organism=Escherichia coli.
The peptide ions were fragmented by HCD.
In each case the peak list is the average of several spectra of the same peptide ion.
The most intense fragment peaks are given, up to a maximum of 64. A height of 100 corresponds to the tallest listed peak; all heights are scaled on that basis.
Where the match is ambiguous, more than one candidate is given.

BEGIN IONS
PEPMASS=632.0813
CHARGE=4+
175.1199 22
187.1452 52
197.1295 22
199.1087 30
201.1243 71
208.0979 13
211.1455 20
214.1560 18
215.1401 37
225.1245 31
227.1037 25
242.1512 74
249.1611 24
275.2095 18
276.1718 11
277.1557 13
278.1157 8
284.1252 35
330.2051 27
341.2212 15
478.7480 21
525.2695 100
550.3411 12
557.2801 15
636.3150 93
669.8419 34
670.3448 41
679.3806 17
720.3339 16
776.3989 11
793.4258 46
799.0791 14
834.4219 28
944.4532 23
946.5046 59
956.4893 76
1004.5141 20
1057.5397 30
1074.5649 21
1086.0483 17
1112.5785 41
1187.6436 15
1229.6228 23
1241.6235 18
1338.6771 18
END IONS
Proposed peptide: IQLYVARDDLPEGVYNEQFKK
Confidence: very high
Mods: none
Calculated mass: 2524.2962 Da
Intensity explained: 45%
Protein: Lysine--tRNA ligase (lysS, P0A8N3)
Residues: 95-115
Stretches of unproven order: I1-Q2, V5-D9, G13-V14, Q18-F19
Assigned peaks: 275.2095 is y2, 550.3411 is y4, 679.3806 is y5, 793.4258 is y6, 956.4893 is y7, 478.7480 is y7^2, 1112.5785 is y9, 1241.6235 is y10, 1338.6771 is y11, 669.8419 is y11^2, 1004.5141 is y17^2, 1086.0483 is y18^2, 242.1512 is b2, 1074.5649 is b9, 1187.6436 is b10, 776.3989 is y6-17, 225.1245 is b2-17, 1057.5397 is b9-17, 214.1560 is a2, 284.1252 is int PEG, 670.3448 is y11^2 M+1